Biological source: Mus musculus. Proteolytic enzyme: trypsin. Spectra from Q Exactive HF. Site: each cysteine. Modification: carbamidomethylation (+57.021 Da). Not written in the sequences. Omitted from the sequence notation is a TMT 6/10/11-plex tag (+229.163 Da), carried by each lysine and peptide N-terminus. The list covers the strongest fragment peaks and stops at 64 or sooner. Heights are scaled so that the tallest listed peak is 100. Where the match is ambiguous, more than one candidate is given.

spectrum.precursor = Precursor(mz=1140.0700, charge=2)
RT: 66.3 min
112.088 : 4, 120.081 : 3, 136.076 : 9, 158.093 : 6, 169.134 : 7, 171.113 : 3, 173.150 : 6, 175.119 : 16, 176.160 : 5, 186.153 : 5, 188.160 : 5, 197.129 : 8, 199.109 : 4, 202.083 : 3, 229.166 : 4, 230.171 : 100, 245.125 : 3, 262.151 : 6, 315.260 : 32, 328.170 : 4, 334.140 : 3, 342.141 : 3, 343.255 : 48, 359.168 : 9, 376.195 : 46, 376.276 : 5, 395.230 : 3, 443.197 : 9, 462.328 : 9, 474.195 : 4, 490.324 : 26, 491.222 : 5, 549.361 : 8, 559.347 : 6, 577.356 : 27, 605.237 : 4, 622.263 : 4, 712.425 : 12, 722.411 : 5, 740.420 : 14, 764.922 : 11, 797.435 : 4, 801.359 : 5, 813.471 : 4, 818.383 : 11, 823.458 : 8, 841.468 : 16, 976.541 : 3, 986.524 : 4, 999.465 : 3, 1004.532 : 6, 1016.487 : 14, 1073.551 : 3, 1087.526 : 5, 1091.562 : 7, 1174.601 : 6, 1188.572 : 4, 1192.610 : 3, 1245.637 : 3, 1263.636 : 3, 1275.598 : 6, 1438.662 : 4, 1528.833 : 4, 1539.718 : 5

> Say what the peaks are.
175.119,y1
262.151,y2
376.195,y3
491.222,y4
622.263,y5
818.383,y7
1016.487,y9
1087.526,y10
1188.572,y11
1275.598,y12
1438.662,y13
1539.718,y14
343.255,b1
490.324,b2
577.356,b3
740.420,b4
841.468,b5
1004.532,b6
1091.562,b7
1192.610,b8
158.093,y1-NH3
245.125,y2-NH3
359.168,y3-NH3
474.195,y4-NH3
605.237,y5-NH3
801.359,y7-NH3
999.465,y9-NH3
559.347,b3-H2O
722.411,b4-H2O
823.458,b5-H2O
986.524,b6-H2O
1073.551,b7-H2O
1174.601,b8-H2O
1245.637,b9-H2O
315.260,a1
462.328,a2
549.361,a3
712.425,a4
813.471,a5
976.541,a6
169.134,PV-CO internal
171.113,PT-CO internal
197.129,PV internal
199.109,PT internal
202.083,NS internal
328.170,PVM internal
395.230,PTPV internal
443.197,PVMD internal
112.088,R-NH3 immonium
120.081,F immonium
136.076,Y immonium
230.171,tag ion

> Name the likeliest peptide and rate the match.
1. LFSYTYSTAPTPVMDNSR (confidence 99%)

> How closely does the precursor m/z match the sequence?
That is an error of +4.9 ppm, since the calculated m/z is 1140.0644.